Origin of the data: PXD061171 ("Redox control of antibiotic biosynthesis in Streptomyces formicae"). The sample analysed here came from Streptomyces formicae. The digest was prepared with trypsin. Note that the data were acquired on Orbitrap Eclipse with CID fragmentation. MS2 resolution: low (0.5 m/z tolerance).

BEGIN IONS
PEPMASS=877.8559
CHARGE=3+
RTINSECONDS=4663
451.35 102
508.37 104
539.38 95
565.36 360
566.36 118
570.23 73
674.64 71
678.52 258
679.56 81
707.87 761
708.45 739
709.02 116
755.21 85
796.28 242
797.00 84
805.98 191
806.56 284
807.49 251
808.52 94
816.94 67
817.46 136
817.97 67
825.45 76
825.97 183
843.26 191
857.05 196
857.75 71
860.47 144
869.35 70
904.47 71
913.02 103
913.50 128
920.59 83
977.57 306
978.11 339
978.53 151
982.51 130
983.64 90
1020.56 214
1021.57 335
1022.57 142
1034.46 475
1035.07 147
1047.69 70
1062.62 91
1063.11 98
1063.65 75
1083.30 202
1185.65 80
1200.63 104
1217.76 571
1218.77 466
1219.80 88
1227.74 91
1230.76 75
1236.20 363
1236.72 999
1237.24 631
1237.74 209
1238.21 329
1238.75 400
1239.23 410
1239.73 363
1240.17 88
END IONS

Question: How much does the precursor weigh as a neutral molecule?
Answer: Multiplying (m/z − 1.00728) by 3 gives a neutral mass of 2630.546 Da.

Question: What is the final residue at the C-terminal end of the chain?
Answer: The residue is lysine (K).

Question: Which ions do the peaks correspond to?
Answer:
- y1, 451.35
- y2, 508.37
- y3, 565.36
- y4, 678.52
- y5, 807.49
- y6, 920.59
- y7, 1021.57
- y9, 1217.76
- y10++, 825.45
- b2, 539.38
- b5, 869.35
- b6, 982.51
- b7++, 707.87
- b9++, 805.98
- b11++, 913.50
- b12++, 977.57
- b13++, 1034.46
- b14++, 1063.11
- b9-H2O++, 797.00
- y3 isotope, 566.36
- y4 isotope, 679.56
- y5 isotope, 808.52
- b6 isotope, 983.64
- y7 isotope, 1022.57
- y9 isotope, 1218.77

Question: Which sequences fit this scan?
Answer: [TMTpro]-YASENIK[TMTpro]PVTLELGGK[TMTpro]
Reliability: firm

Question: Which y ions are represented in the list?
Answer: y1, y2, y3, y4, y5, y6, y7, y9 and y10.

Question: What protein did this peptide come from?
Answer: Aldehyde dehydrogenase (KY5_0560, A0A291Q245), residues 252 to 267 (not unique: other genes encoding it, 1).

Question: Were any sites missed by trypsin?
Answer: Missed cleavages: none.

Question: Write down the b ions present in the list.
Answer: b2, b5, b6, b7, b9, b11, b12, b13 and b14.